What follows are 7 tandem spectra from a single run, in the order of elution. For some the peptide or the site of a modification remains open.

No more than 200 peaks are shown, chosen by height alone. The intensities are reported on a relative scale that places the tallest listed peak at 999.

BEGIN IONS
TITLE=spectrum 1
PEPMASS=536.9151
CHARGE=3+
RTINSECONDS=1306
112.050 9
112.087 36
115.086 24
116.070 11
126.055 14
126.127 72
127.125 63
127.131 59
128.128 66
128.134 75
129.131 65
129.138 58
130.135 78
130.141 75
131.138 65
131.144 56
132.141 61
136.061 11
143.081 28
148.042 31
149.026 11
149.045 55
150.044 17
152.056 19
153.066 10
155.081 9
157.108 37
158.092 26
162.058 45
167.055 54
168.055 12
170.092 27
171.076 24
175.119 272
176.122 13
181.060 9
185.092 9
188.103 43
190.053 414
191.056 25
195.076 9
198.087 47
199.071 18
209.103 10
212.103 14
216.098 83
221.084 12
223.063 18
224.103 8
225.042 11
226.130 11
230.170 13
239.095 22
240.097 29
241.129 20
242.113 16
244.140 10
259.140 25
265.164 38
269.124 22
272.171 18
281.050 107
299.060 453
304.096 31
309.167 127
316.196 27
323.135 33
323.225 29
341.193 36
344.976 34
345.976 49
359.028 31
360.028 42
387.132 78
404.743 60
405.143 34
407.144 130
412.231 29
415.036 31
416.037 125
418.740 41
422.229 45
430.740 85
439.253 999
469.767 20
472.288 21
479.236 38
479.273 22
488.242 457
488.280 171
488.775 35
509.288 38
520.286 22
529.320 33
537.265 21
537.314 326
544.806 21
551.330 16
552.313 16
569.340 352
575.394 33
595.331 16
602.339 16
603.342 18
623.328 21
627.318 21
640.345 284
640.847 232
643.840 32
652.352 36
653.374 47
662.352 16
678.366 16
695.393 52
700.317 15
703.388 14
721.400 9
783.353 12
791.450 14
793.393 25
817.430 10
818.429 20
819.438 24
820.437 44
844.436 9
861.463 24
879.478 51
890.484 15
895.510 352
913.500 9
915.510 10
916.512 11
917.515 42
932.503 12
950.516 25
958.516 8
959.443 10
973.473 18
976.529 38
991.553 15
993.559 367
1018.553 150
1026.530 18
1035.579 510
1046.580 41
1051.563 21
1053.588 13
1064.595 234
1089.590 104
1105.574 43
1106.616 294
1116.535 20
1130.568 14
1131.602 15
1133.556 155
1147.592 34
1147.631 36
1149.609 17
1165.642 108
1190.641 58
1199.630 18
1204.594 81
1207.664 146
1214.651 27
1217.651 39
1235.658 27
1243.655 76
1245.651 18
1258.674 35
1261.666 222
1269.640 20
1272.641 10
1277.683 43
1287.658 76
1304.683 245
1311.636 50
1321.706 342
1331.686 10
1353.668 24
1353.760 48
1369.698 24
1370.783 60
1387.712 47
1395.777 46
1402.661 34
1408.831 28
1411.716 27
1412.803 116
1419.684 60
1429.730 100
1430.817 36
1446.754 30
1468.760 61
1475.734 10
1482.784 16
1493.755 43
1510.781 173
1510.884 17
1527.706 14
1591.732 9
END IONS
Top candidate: (+42.01)-M(+15.99)NTAPSRPS(+79.97)PTRR - 80% / (+42.01)-M(+15.99)NTAPS(+79.97)RPSPTRR - 10%
The peaks do not settle the modification site.
Ions assigned (best match):
175.119,y1
529.320,y4
265.164,y4²⁺
1133.556,y9
1204.594,y10
1419.684,y12
190.053,b1
304.096,b2
405.143,b3
157.108,y1-H2O
158.092,y1-NH3
695.393,y6-H3PO4
469.767,y8-H3PO4²⁺
1035.579,y9-H3PO4
1116.535,y9-NH3
1106.616,y10-H3PO4
1207.664,y11-H3PO4
1321.706,y12-H3PO4
1402.661,y12-NH3
240.097,b2-CH4SO
387.132,b3-H2O
162.058,a1
341.193,internal PSR
412.231,internal APSR
112.087,immonium R-NH3
126.127,tag reporter
127.125,tag reporter
127.131,tag reporter
128.128,tag reporter
128.134,tag reporter
129.131,tag reporter
129.138,tag reporter
130.135,tag reporter
130.141,tag reporter
131.138,tag reporter
131.144,tag reporter
132.141,tag reporter
176.122,y1 13C
191.056,b1 13C

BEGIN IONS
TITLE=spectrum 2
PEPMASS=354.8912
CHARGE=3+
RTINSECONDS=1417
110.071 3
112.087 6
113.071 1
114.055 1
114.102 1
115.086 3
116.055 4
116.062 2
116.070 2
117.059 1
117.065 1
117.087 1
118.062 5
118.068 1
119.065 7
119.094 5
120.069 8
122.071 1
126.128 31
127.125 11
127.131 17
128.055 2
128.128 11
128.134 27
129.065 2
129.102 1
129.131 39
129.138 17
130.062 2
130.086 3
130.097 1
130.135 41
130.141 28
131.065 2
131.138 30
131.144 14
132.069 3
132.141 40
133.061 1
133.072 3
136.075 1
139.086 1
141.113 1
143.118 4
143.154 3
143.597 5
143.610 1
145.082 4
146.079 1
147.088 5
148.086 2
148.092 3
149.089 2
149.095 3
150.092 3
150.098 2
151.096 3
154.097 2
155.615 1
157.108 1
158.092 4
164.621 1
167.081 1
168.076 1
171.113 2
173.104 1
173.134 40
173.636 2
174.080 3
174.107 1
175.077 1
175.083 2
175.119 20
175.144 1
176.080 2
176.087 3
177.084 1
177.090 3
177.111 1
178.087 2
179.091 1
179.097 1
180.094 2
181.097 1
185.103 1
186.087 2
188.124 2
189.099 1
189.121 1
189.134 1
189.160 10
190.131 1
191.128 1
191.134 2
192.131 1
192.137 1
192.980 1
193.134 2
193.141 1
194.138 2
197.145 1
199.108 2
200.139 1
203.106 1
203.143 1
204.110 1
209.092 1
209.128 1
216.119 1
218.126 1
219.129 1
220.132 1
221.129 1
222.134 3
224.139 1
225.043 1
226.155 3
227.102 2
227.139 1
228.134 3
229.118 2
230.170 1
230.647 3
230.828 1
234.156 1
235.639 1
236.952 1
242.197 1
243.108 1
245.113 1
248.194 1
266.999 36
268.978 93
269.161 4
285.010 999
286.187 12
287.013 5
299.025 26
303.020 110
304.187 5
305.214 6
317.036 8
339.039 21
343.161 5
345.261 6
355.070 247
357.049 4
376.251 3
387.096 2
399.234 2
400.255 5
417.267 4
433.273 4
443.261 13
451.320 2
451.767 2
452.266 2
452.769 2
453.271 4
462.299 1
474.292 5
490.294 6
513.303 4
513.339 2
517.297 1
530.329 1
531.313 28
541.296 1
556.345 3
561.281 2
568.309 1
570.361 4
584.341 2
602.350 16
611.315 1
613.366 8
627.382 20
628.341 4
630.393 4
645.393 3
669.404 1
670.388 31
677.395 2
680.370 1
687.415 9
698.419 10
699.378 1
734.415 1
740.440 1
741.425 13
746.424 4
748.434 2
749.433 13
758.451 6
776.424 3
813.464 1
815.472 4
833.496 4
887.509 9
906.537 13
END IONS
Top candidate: (+304.21)-AGLAAISR - 60%
Ions assigned:
175.119,y1
188.124,y3²⁺
630.393,y6
687.415,y7
376.251,b1
433.273,b2
157.108,y1-H2O
158.092,y1-NH3
613.366,y6-NH3
669.404,y7-H2O
670.388,y7-NH3
112.087,immonium R-NH3
305.214,cleaved tag
126.128,tag reporter
127.125,tag reporter
127.131,tag reporter
128.128,tag reporter
128.134,tag reporter
129.131,tag reporter
129.138,tag reporter
130.135,tag reporter
130.141,tag reporter
131.138,tag reporter
131.144,tag reporter
132.141,tag reporter

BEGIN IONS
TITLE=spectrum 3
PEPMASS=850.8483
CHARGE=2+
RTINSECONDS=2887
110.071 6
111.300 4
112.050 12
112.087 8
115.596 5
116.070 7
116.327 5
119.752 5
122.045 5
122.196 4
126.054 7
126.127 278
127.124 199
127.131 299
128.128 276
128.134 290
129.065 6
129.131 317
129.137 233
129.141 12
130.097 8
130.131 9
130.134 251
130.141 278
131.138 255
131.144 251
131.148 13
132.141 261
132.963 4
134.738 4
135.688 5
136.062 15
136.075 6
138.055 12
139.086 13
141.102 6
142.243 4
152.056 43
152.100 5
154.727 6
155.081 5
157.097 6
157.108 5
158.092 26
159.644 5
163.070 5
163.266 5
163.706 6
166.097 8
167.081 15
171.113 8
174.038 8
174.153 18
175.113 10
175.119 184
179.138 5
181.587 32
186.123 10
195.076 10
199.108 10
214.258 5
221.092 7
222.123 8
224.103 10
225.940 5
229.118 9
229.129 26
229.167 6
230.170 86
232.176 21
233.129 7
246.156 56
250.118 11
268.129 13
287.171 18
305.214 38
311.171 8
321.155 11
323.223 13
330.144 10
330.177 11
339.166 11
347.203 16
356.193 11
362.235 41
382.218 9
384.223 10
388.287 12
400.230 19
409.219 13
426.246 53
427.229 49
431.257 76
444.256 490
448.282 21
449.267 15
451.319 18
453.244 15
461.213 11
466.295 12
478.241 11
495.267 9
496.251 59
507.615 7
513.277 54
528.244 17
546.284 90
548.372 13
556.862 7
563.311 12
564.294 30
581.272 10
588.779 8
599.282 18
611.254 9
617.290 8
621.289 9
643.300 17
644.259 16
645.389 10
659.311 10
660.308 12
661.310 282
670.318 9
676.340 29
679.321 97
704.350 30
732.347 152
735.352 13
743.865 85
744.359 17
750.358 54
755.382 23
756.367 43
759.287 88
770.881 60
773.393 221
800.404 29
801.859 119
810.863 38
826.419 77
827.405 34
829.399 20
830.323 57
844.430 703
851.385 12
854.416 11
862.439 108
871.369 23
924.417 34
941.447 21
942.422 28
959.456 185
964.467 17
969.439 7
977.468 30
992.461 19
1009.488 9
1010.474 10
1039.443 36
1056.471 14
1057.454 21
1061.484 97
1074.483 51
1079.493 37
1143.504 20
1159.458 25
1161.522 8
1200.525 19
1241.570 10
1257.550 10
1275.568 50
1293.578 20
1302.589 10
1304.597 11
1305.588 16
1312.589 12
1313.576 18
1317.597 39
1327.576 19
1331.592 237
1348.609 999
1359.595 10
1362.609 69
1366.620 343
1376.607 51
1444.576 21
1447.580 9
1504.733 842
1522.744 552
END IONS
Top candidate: (+304.21)-GS(+79.97)DDAPYS(+79.97)PTAR - 99%
Theoretical neutral mass: 1699.6817 Da; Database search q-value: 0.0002
Ions assigned:
175.119,y1
246.156,y2
347.203,y3
444.256,y4
611.254,y5
871.369,y7
362.235,b1
644.259,b3
759.287,b4
830.323,b5
157.108,y1-H2O
158.092,y1-NH3
229.129,y2-NH3
330.177,y3-NH3
426.246,y4-H2O
427.229,y4-NH3
513.277,y5-H3PO4
676.340,y6-H3PO4
773.393,y7-H3PO4
844.430,y8-H3PO4
959.456,y9-H3PO4
1074.483,y10-H3PO4
431.257,b2-H3PO4
546.284,b3-H3PO4
661.310,b4-H3PO4
732.347,b5-H3PO4
829.399,b6-H3PO4
992.461,b7-H3PO4
1159.458,b8-H3PO4
801.859,precursor-H3PO4²⁺
112.087,immonium R-NH3
136.075,immonium Y
305.214,cleaved tag
126.127,tag reporter
127.124,tag reporter
127.131,tag reporter
128.128,tag reporter
128.134,tag reporter
129.131,tag reporter
129.137,tag reporter
129.141,tag reporter
130.131,tag reporter
130.134,tag reporter
130.141,tag reporter
131.138,tag reporter
131.144,tag reporter
131.148,tag reporter
132.141,tag reporter

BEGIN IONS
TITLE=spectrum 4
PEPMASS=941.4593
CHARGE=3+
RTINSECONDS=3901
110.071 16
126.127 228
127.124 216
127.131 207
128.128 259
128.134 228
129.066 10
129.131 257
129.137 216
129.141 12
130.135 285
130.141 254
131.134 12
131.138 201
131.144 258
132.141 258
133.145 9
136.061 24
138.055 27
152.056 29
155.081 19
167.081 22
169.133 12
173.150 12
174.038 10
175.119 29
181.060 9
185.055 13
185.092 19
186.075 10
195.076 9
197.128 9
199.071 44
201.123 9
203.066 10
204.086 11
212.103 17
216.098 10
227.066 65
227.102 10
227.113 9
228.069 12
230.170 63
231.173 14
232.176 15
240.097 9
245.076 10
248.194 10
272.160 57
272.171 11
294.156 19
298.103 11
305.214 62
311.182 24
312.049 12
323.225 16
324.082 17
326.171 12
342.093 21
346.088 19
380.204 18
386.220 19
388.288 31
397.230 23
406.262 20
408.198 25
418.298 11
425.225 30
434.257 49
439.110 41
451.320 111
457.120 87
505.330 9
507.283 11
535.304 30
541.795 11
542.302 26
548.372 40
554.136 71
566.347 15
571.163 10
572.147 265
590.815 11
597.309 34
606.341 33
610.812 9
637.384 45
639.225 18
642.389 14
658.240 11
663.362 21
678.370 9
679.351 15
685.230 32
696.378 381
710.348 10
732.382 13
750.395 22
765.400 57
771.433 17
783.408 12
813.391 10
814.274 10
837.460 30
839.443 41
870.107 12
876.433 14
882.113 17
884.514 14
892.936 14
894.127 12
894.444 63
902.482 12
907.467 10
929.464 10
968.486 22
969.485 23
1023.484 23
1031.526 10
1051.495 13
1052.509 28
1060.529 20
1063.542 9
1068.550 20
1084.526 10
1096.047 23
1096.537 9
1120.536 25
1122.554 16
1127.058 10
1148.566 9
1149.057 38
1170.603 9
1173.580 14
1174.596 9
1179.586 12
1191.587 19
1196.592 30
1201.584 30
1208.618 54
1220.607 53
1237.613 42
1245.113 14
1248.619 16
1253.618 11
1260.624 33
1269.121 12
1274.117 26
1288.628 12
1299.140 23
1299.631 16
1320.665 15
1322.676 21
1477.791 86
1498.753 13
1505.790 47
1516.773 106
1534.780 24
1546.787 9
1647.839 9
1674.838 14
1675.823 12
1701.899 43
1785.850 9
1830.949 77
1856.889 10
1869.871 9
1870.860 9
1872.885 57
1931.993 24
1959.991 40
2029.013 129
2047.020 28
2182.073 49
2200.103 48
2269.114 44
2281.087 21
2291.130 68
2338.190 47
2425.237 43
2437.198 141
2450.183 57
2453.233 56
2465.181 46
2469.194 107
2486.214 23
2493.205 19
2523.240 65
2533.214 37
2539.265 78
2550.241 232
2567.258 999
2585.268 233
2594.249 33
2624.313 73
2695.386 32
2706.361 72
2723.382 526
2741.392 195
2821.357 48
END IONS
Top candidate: (+304.21)-ETAGSTNSRPSIPVEES(+79.97)PGRNPGV - 99%
Theoretical neutral mass: 2821.3568 Da; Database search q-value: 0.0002
Ions assigned:
272.160,y3
542.302,y5
696.378,y7
434.257,b1
535.304,b2
606.341,b3
663.362,b4
750.395,b5
1052.509,b8
1208.618,b9
1505.790,b12
1701.899,b14
1830.949,b15
1959.991,b16
679.351,y7-NH3
765.400,y8-H3PO4
894.444,y9-H3PO4
1023.484,y10-H3PO4
1122.554,y11-H3PO4
1516.773,y15-H3PO4
1031.526,y20-H3PO4²⁺
2291.130,y23-H3PO4
732.382,b5-H2O
1191.587,b9-NH3
907.467,b15-NH3²⁺
2029.013,b17-H3PO4
1063.542,b18-H3PO4²⁺
2453.233,b21-H3PO4
2533.214,b21-H2O
406.262,a1
1477.791,a12
1931.993,a16
216.098,internal AGS
311.182,internal PGR
326.171,internal PVE
425.225,internal PGRN
305.214,cleaved tag
126.127,tag reporter
127.124,tag reporter
127.131,tag reporter
128.128,tag reporter
128.134,tag reporter
129.131,tag reporter
129.137,tag reporter
129.141,tag reporter
130.135,tag reporter
130.141,tag reporter
131.134,tag reporter
131.138,tag reporter
131.144,tag reporter
132.141,tag reporter
133.145,tag reporter

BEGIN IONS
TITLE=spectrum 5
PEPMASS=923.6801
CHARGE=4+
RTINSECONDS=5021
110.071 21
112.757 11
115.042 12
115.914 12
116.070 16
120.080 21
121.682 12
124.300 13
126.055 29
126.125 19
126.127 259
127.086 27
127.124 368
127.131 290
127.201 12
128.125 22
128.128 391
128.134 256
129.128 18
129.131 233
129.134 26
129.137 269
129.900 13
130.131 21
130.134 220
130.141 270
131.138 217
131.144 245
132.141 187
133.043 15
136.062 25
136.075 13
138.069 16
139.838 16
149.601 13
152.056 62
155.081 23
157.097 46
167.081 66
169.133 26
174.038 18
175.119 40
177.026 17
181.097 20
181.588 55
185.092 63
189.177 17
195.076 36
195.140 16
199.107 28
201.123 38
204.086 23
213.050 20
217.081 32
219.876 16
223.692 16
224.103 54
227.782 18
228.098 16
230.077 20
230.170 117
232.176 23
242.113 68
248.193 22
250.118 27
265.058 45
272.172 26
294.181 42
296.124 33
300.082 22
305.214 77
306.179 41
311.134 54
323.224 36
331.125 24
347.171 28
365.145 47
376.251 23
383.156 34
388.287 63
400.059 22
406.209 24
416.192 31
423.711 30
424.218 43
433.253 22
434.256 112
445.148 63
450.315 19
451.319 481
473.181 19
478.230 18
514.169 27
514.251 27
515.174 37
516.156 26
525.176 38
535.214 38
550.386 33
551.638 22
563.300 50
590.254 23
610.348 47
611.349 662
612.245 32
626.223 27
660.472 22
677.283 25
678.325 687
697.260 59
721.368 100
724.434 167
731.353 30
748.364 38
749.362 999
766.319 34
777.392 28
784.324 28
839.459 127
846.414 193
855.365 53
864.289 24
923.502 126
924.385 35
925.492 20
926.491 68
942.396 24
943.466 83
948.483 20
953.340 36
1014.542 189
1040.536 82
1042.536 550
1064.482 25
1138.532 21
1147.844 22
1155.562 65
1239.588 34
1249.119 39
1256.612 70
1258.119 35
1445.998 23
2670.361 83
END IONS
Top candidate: (+304.21)-EEDAPPVPS(+79.97)PTSC(+57.02)TAASGPSLTDNSDIC(+57.02)K(+304.21) - 60% / (+304.21)-EEDAPPVPSPTSC(+57.02)TAAS(+79.97)GPSLTDNSDIC(+57.02)K(+304.21) - 10% / (+304.21)-EEDAPPVPSPTS(+79.97)C(+57.02)TAASGPSLTDNSDIC(+57.02)K(+304.21) - 10% / (+304.21)-EEDAPPVPSPTSC(+57.02)T(+79.97)AASGPSLTDNSDIC(+57.02)K(+304.21) - 5%
The peaks do not settle the modification site.
Ions assigned (best match):
451.319,y1
611.349,y2
306.179,y2²⁺
724.434,y3
839.459,y4
926.491,y5
1040.536,y6
1155.562,y7
1256.612,y8
777.392,y11²⁺
434.256,b1
563.300,b2
678.325,b3
749.362,b4
846.414,b5
943.466,b6
1042.536,b7
1138.532,y7-NH3
1239.588,y8-NH3
731.353,b4-H2O
721.368,a4
1014.542,a7
127.086,internal GP-CO
155.081,internal GP
157.097,internal PS-CO
167.081,internal PS-H2O
181.097,internal PT-H2O
185.092,internal PS
199.107,internal PT
201.123,internal SL
217.081,internal TD
224.103,internal SGP-H2O
230.077,internal DN
242.113,internal SGP
265.058,internal PS(+79.97)
294.181,internal PPV
331.125,internal TDN
514.251,internal PSLTD
133.043,immonium C(cam)
305.214,cleaved tag
126.125,tag reporter
126.127,tag reporter
127.124,tag reporter
127.131,tag reporter
128.125,tag reporter
128.128,tag reporter
128.134,tag reporter
129.128,tag reporter
129.131,tag reporter
129.134,tag reporter
129.137,tag reporter
130.131,tag reporter
130.134,tag reporter
130.141,tag reporter
131.138,tag reporter
131.144,tag reporter
132.141,tag reporter

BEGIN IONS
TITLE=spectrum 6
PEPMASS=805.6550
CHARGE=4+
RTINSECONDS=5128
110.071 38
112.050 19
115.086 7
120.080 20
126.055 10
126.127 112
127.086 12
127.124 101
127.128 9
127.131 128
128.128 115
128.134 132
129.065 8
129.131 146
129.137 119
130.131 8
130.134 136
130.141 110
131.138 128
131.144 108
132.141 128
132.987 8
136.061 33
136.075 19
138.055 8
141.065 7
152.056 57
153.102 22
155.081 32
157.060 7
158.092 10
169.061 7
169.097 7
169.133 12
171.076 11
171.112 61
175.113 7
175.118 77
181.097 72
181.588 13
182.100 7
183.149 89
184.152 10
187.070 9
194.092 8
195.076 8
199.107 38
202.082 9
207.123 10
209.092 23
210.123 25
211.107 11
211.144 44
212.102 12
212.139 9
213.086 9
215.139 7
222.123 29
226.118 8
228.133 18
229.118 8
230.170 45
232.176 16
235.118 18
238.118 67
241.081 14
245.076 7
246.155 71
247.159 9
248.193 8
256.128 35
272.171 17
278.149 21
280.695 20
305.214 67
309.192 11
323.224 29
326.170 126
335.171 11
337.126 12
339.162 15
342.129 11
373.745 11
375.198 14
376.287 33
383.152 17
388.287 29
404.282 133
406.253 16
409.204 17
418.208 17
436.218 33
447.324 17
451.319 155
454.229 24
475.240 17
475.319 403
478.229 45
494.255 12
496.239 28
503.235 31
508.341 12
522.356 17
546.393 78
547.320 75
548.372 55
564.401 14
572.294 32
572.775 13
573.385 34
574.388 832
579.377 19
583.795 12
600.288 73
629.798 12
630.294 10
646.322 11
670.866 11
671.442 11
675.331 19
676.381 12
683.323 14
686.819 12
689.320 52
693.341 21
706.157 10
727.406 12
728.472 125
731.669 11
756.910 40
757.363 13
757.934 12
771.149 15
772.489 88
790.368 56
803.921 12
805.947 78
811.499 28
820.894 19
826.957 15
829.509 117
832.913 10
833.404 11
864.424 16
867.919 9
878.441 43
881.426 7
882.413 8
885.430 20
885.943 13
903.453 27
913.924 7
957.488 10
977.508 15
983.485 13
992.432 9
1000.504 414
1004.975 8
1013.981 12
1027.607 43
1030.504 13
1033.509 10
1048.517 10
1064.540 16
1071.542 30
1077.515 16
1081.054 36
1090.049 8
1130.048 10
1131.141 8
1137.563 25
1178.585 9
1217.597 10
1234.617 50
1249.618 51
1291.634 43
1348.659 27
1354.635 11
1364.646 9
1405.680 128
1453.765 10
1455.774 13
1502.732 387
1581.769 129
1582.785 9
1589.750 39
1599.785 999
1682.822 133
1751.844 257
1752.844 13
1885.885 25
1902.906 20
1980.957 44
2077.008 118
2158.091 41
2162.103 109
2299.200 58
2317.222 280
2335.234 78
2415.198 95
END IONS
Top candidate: (+304.21)-VAVPTGPTPLDST(+79.97)PPGGGPHPLTGQEEAR - 75% / (+304.21)-VAVPTGPTPLDS(+79.97)TPPGGGPHPLTGQEEAR - 20%
The peaks do not settle the modification site.
Ions assigned (best match):
175.118,y1
246.155,y2
375.198,y3
689.320,y6
790.368,y7
903.453,y8
1000.504,y9
1137.563,y10
1234.617,y11
1291.634,y12
646.322,y12²⁺
1348.659,y13
1405.680,y14
1502.732,y15
1599.785,y16
731.669,y21³⁺
404.282,b1
475.319,b2
574.388,b3
671.442,b4
772.489,b5
829.509,b6
1027.607,b8
158.092,y1-NH3
983.485,y9-NH3
1217.597,y11-NH3
1581.769,y16-H2O
1682.822,y17-H3PO4
811.499,b6-H2O
376.287,a1
447.324,a2
546.393,a3
127.086,internal GP-CO
155.081,internal GP
171.112,internal AV
181.097,internal PT-H2O
183.149,internal PL-CO
199.107,internal PT
207.123,internal PH-CO
211.144,internal PL
212.102,internal PGG
215.139,internal LT
229.118,internal LD
235.118,internal PH
238.118,internal PTG-H2O
256.128,internal PTG
326.170,internal PLD
454.229,internal PTGPT
503.235,internal PGGGPH
110.071,immonium H
305.214,cleaved tag
126.127,tag reporter
127.124,tag reporter
127.128,tag reporter
127.131,tag reporter
128.128,tag reporter
128.134,tag reporter
129.131,tag reporter
129.137,tag reporter
130.131,tag reporter
130.134,tag reporter
130.141,tag reporter
131.138,tag reporter
131.144,tag reporter
132.141,tag reporter
182.100,internal PT-H2O 13C
184.152,internal PL-CO 13C
247.159,y2 13C
1582.785,y16-H2O 13C

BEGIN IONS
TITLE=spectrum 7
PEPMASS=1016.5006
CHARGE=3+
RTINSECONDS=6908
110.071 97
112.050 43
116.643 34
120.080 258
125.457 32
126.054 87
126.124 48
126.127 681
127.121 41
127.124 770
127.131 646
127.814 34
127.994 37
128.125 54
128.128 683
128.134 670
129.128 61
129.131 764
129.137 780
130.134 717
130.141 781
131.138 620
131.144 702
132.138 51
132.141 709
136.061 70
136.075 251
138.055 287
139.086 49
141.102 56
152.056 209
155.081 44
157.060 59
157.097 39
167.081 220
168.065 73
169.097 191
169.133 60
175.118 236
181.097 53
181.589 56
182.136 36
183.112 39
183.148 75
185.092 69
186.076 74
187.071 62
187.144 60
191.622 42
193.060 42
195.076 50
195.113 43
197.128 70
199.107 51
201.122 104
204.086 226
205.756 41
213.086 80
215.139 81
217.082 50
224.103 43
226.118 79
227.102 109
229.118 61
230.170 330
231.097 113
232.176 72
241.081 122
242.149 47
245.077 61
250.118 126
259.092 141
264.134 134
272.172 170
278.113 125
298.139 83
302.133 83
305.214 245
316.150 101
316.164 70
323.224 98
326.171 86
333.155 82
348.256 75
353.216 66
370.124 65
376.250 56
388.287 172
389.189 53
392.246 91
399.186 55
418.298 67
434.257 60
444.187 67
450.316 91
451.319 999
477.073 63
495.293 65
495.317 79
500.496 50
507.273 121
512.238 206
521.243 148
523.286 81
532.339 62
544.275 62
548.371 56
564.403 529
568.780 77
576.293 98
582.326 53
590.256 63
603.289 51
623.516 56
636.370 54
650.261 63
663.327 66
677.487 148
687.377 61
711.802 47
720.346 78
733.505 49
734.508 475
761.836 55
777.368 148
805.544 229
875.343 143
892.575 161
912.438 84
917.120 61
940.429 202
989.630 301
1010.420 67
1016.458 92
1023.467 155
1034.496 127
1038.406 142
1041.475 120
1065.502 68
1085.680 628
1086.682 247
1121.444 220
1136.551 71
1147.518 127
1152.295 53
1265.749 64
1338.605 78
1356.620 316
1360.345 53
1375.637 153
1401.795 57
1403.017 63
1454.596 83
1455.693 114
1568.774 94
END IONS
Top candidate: (+304.21)-SDS(+79.97)SGGYTLSDVIQS(+79.97)PPSAGLLK(+304.21) - 65% / (+304.21)-SDSS(+79.97)GGYTLSDVIQS(+79.97)PPSAGLLK(+304.21) - 35%
The peaks do not settle the modification site.
Ions assigned (best match):
451.319,y1
564.403,y2
677.487,y3
734.508,y4
805.544,y5
892.575,y6
989.630,y7
495.317,y7²⁺
392.246,b1
507.273,b2
875.343,b6
1038.406,b7
1454.596,b11
576.293,b3-H3PO4
663.327,b4-H3PO4
720.346,b5-H3PO4
777.368,b6-H3PO4
940.429,b7-H3PO4
1041.475,b8-H3PO4
1121.444,b8-H2O
1356.620,b11-H3PO4
1455.693,b12-H3PO4
1568.774,b13-H3PO4
1010.420,a7
242.149,internal AGL
278.113,internal GGY
298.139,internal LSD-H2O
302.133,internal SDV
316.150,internal LSD
523.286,internal PPSAGL
136.075,immonium Y
305.214,cleaved tag
126.124,tag reporter
126.127,tag reporter
127.121,tag reporter
127.124,tag reporter
127.131,tag reporter
128.125,tag reporter
128.128,tag reporter
128.134,tag reporter
129.128,tag reporter
129.131,tag reporter
129.137,tag reporter
130.134,tag reporter
130.141,tag reporter
131.138,tag reporter
131.144,tag reporter
132.138,tag reporter
132.141,tag reporter

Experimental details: The biological material was derived from Mus musculus. Recorded for this sample: material: chondrocytes; extract: phosphopeptide enriched (Fe-NTA); fraction: 08. The digest was prepared with trypsin. Data were collected on Orbitrap Fusion Lumos.